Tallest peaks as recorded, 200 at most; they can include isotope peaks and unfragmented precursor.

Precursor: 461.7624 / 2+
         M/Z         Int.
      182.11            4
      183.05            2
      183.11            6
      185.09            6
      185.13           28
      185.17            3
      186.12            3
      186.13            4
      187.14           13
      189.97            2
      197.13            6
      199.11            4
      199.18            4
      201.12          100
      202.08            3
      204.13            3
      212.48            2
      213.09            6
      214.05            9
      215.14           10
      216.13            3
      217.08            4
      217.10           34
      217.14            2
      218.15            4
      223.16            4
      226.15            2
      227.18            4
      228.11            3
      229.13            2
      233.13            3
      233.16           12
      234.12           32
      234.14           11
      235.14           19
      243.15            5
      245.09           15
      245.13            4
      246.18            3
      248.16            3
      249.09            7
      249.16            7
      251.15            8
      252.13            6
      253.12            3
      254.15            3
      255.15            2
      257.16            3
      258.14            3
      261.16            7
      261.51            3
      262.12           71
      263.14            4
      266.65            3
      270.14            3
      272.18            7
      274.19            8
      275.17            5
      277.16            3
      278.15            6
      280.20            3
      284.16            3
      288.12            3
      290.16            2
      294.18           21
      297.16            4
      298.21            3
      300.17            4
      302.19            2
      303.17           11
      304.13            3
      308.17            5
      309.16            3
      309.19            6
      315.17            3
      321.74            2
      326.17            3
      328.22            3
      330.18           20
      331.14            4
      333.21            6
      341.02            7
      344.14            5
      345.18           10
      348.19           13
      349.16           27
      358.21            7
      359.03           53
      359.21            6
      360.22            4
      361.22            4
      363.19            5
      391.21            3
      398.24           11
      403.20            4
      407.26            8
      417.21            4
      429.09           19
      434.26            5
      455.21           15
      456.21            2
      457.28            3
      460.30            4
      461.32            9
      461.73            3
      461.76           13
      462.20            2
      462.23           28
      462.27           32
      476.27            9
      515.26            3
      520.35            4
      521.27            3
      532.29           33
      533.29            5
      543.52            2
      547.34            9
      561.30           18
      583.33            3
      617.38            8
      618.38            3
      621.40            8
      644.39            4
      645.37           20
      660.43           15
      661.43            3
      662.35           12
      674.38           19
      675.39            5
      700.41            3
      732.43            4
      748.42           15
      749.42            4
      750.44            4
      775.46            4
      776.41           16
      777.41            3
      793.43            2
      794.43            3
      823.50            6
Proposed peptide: FLRDIMK, probability 90%
Modified residues: none; Bonds covered: 5 of 6; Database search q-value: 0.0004; From protein: Probable phosphoketolase (CT1524, Q8KCA0); Protein's organism: Chlorobaculum tepidum; Order not shown by the fragments: R3-D4
Peak labels: [(233.16, "a(2)+"), (243.15, "b(2)-H2O+"), (245.13, "y(4)-NH3++"), (261.16, "b(2)+"), (266.65, "b(4)++"), (278.15, "y(2)+"), (461.76, "prec++"), (515.26, "b(4)-NH3+"), (532.29, "b(4)+"), (533.29, "b(4)+ M+1"), (617.38, "a(5)+"), (618.38, "a(5)+ M+1"), (645.37, "b(5)+"), (748.42, "a(6)+"), (749.42, "a(6)+ M+1"), (775.46, "y(6)+"), (776.41, "b(6)+"), (777.41, "b(6)+ M+1")]

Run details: The sample is from Chlorobaculum tepidum TLS. Recorded for this sample: material: whole cell lysate; time: 40 hours post incubation. The proteins were cleaved with trypsin. Fragmentation was carried out by HCD.